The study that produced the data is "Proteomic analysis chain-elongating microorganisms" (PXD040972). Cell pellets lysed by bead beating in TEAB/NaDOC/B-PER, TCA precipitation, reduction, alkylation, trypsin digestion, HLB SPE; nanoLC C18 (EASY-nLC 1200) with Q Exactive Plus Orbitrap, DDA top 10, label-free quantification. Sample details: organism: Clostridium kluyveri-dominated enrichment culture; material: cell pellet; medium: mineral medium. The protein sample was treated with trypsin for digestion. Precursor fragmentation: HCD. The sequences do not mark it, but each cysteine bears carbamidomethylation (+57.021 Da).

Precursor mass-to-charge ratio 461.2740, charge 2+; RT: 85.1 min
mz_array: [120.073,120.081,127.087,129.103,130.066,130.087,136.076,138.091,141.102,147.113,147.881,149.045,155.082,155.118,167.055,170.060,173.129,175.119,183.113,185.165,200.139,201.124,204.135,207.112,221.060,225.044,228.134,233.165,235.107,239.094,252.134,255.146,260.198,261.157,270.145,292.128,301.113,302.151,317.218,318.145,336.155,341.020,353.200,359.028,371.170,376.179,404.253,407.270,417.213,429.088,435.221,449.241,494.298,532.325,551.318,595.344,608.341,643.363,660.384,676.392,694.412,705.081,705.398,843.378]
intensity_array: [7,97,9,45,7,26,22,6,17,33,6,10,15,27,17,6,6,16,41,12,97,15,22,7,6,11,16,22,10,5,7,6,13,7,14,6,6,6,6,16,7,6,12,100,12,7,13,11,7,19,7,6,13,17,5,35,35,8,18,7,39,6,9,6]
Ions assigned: y1 147.113, y2 260.198, y3 407.270, y4 494.298, y5 595.344, y6 694.412, y7^2 404.253, b2 228.134, y1-18 129.103, y1-17 130.087, a2 200.139, int TSF-18 318.145, int TSF 336.155, int TSFL 449.241, imm. F 120.081
Assignment: NLVTSFLK - near certain
Chemical formula: C43H72N10O12
Error: +0.4 ppm
Explained intensity: 41%
Bonds covered: 7 of 7
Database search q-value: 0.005
Observed mass: 920.533 Da
Residues whose order the peaks leave open: none